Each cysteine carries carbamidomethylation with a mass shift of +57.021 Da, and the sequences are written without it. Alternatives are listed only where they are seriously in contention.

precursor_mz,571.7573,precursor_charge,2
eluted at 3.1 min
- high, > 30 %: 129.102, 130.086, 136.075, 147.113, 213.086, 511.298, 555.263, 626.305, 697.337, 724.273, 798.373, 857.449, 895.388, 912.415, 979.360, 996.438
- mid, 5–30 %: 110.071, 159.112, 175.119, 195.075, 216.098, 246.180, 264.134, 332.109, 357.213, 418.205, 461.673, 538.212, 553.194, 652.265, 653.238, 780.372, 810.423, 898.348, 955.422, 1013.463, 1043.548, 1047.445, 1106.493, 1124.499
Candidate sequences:
1) (+42.01)-STNGDDHQVK	99%
Mods: acetylation on the N-terminus
Calculated mass: 1141.5000 Da
Matched intensity: 43%
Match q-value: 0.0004
Neutral mass: 1141.500 Da
Residues whose order the peaks leave open: G4-D6, H7-Q8
Explained peaks:
mz,ion
110.07,imm(H)
129.10,y1-H2O
130.09,y1-NH3
147.11,y1
213.09,b2-H2O
216.10,int(TN)
246.18,y2
357.21,y3-NH3
511.30,y4
798.37,y7
895.39,y8-NH3
912.42,y8
996.44,y9-NH3
1013.46,y9

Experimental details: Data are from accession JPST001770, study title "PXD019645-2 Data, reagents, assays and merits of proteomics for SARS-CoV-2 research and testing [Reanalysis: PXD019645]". Enzyme used for proteolysis: trypsin. Measured on Orbitrap Fusion Lumos.